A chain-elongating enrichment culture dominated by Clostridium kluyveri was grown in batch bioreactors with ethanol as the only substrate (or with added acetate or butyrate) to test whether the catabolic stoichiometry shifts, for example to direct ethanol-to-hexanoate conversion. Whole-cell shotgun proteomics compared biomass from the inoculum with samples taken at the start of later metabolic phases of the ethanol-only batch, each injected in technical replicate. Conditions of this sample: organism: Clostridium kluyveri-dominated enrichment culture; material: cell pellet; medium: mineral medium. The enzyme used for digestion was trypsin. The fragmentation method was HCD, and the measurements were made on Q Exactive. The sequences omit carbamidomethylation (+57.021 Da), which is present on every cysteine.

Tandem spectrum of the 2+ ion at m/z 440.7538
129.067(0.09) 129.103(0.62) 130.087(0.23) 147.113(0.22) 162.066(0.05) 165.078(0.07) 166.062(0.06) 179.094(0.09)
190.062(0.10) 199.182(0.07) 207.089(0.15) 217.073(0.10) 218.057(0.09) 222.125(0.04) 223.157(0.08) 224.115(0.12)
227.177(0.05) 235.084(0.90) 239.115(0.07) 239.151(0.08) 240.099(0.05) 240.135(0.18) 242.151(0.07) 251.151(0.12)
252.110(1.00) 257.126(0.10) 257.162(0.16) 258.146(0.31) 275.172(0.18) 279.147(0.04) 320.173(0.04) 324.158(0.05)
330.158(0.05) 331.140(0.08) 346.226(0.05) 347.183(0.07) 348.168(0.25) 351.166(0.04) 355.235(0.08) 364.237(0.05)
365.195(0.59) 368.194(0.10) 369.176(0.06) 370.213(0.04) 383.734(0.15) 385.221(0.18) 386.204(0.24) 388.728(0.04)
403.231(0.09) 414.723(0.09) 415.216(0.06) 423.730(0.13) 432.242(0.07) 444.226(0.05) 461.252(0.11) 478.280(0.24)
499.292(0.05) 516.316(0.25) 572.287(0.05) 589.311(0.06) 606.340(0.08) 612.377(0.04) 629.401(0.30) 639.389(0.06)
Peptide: NHLIQQK (0.99)
PTMs: none
Calculated mass: 879.4926 Da
Share of listed intensity explained: 76%
Bonds covered: 6 of 6
Fragment matches: 129.103 = y1-H2O; 130.087 = y1-NH3; 147.113 = y1; 199.182 = internal LI-CO; 223.157 = internal HL-CO; 224.115 = a2; 227.177 = internal LI; 235.084 = b2-NH3; 242.151 = internal IQ; 251.151 = internal HL; 252.110 = b2; 257.126 = internal QQ; 257.162 = y2-H2O; 258.146 = y2-NH3; 275.172 = y2; 347.183 = b3-H2O; 348.168 = b3-NH3; 355.235 = internal LIQ; 364.237 = internal HLI; 365.195 = b3; 370.213 = internal IQQ; 383.734 = y6++; 385.221 = y3-H2O; 386.204 = y3-NH3; 403.231 = y3; 432.242 = precursor-NH3++; 461.252 = b4-NH3; 478.280 = b4; 499.292 = y4-NH3; 516.316 = y4; 589.311 = b5-NH3; 606.340 = b5; 612.377 = y5-NH3; 629.401 = y5